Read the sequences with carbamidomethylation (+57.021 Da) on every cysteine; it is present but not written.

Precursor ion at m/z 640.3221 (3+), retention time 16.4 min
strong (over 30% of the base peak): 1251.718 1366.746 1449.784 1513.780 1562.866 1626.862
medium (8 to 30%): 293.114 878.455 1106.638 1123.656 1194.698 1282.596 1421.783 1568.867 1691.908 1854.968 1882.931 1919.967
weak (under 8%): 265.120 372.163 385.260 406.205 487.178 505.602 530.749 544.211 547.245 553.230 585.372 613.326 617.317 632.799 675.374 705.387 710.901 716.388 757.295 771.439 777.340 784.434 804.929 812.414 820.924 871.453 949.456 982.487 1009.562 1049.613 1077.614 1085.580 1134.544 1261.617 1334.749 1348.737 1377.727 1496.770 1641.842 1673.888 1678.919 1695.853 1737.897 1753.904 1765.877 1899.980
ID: YEIM(+15.99)DGAPVRGESIPIR
Match confidence: fairly high, 90%
Runners-up: none in contention
Bond coverage: 10 of 16 | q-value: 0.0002 | Protein's organism: Mus musculus | Observed mass: 1917.944 Da | Residues whose order the peaks leave open: P8-R10, G11-E12, S13-I14, P15-R17
What each peak is: 385.260 y3, 585.372 y5, 771.439 y7, 1123.656 y10, 1194.698 y11, 1251.718 y12, 1366.746 y13, 1513.780 y14, 1626.862 y15, 878.455 y16 2+, 293.114 b2, 553.230 b4, 1106.638 y10-NH3, 1348.737 y13-H2O, 1449.784 y14-CH4SO, 1496.770 y14-NH3, 1562.866 y15-CH4SO, 804.929 y15-H2O 2+, 1691.908 y16-CH4SO, 1737.897 y16-H2O, 265.120 a2

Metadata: Biological source: Mus musculus. The sample: extract: BONCAT-labelled protein enrichment (DBCO beads). Proteolysis: trypsin. The instrument used was timsTOF Pro.